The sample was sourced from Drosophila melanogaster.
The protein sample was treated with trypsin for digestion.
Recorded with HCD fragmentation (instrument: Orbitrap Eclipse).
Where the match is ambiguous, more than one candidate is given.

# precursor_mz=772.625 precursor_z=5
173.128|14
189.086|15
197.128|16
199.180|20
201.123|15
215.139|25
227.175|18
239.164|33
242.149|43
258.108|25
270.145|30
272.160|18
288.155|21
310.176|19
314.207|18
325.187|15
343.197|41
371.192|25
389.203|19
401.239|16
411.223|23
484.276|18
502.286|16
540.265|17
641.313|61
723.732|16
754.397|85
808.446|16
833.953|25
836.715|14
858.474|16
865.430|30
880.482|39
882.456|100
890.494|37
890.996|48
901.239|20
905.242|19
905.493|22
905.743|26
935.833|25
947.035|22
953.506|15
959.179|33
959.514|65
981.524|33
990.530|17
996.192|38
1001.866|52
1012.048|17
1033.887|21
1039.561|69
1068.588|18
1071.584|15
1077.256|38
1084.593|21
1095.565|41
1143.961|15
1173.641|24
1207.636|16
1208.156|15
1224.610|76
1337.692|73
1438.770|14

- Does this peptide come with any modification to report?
  None to report.

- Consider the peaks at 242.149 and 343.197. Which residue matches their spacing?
  Between the peaks lies a gap of 101.048, matching threonine (T), for which the residue mass is 101.048.

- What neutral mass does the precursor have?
  The expression (m/z − 1.00728) × 5 evaluates to 3858.089 Da.

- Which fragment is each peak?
  173.128 (SL-CO internal), 189.086 (TS internal), 197.128 (IT-H2O internal), 199.180 (LL-CO internal), 201.123 (SL internal), 215.139 (IT internal), 227.175 (LL internal), 242.149 (b3), 270.145 (SSL-H2O internal), 272.160 (GIT internal), 288.155 (SSL internal), 310.176 (y2), 314.207 (SLL internal), 325.187 (b4-H2O), 343.197 (b4), 389.203 (ITSS internal), 401.239 (SSLL internal), 411.223 (y3), 540.265 (y4), 641.313 (y5), 754.397 (y6), 865.430 (y7-NH3), 882.456 (y7), 959.179 (y24+++), 959.514 (y24+++ isotope), 981.524 (y8), 1001.866 (y25+++), 1039.561 (y26+++), 1077.256 (y27+++), 1095.565 (y9), 1143.961 (y29+++), 1224.610 (y10), 1337.692 (y11)

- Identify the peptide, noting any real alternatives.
  AGITSSLLLQANYIKESRIVNHLIENVQLTETYK
Reliability: confident
Other contenders: none found

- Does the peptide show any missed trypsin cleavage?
  Cleavage did not occur after K15 and R18; the total is 2.

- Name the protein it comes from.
  Apolipophorins (apolpp, Q9V496), residues 211 to 244; the same sequence is also encoded elsewhere (other genes: 1).